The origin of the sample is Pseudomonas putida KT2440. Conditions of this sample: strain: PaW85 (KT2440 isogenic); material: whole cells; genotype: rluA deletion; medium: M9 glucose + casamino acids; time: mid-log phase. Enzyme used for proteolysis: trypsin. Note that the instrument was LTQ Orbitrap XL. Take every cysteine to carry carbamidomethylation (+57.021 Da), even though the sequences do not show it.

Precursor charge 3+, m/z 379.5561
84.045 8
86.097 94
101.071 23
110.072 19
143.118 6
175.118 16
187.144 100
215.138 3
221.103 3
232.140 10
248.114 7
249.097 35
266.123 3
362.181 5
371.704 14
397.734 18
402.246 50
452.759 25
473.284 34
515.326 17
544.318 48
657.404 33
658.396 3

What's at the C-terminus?
Arginine [R].

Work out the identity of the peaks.
a2 at 187.14, imm L/I at 86.10, y4 at 402.25, y6 at 544.32, y5 at 473.28, y7 at 657.40, imm Q at 101.07, imm H at 110.07, y8++ at 397.73, y1 at 175.12, y2 at 232.14, imm Q-NH3 at 84.05, b2 at 215.14, int. QH at 266.12

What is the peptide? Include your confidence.
TLQHIAAGIGR - secure

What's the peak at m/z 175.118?
m/z 175.118 is labelled y1, which refers to the last residue (R), charge 1+.